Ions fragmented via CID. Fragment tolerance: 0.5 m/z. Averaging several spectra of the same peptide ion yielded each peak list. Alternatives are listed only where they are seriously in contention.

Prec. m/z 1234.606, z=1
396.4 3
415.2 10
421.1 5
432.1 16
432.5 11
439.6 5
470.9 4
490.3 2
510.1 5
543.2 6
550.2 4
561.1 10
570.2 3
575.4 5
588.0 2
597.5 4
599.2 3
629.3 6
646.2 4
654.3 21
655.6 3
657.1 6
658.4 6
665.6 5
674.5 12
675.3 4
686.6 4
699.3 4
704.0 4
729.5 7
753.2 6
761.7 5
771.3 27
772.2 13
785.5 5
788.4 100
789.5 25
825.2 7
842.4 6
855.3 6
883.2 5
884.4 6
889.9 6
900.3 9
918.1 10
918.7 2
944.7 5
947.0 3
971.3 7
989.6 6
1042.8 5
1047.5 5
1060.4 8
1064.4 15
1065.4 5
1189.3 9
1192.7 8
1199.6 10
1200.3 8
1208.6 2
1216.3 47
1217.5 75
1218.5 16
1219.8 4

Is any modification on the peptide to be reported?
No, there is none to report.

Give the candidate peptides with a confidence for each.
VAFENIEDAAR (very high, 98%)

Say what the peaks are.
y(7) = 788.4, precursor-17 = 1217.5, precursor-18 = 1216.3, y(7)-17 = 771.3, y(7) 13C = 789.5, y(4) = 432.1, y(9) = 1064.4, y(7)-17 13C = 772.2, b(6) or y(6) = 674.5, b(5) or y(5) = 561.1, y(4)-17 = 415.2, b(8) = 918.1, b(8)-18 = 900.3, b(10) = 1060.4, y(9) 13C = 1065.4

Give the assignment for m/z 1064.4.
The peak at m/z 1064.4 is the ion y(9), which here means the last 9 residues (FENIEDAAR), charge 1+.